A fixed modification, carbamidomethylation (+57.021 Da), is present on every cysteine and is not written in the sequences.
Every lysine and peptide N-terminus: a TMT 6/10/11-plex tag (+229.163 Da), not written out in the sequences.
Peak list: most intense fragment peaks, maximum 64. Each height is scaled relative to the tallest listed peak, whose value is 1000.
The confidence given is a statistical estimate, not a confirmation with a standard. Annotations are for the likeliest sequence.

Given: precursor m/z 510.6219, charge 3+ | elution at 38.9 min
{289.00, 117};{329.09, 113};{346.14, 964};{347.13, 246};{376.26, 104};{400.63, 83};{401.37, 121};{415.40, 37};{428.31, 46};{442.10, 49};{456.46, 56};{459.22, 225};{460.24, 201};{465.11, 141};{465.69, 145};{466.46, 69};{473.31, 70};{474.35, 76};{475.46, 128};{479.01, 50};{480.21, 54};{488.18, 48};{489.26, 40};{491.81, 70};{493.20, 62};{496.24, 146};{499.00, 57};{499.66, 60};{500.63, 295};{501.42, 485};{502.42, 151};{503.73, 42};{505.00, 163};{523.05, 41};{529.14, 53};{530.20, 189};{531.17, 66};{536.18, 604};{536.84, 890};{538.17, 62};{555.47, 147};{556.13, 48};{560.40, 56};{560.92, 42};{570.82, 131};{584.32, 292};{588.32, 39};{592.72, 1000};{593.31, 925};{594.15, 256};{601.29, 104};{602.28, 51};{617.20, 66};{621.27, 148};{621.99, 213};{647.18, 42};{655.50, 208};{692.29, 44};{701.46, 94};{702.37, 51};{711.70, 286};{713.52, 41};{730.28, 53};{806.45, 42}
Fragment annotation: 289.00: y2 | 329.09: y3-NH3 | 346.14: y3 | 400.63: b6++ | 415.40: y8++ | 459.22: y4 | 465.69: b7++ | 473.31: a3 | 500.63: b8++ | 530.20: y5 | 531.17: y5 M+1 | 536.18: b9++ | 592.72: b10++ | 601.29: y6 | 602.28: y6 M+1 | 621.27: b11++ | 701.46: b5 | 702.37: b5 M+1 | 730.28: y7
Proposed peptides:
  AVTAEVEAALGNR - 0.99
Mods: only the fixed ones; Calculated mass: 1528.8412 Da; Error: +1.7 ppm; Matched intensity: 40%; Bond coverage: 7 of 12; Protein: Phosphoglucosamine mutase (glmM, P31120); Position in protein: 393-405; Protein's organism: Escherichia coli; Precursor neutral mass: 1528.844 Da; Stretches of unproven order: A1-E5, N12-R13

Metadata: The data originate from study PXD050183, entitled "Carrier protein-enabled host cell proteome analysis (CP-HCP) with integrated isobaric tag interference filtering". Source organism: Escherichia coli. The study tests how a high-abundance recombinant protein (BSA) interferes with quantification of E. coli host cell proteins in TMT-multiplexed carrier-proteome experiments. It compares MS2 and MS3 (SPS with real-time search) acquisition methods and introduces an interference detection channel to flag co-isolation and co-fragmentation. The sample: strain: DH5-alpha; material: cell lysate digest; medium: LB broth. Digestion was done with trypsin. Peptides were fragmented with CID and the spectra were recorded on Orbitrap Fusion. Fragment masses are of low resolution, good to about 0.5 m/z.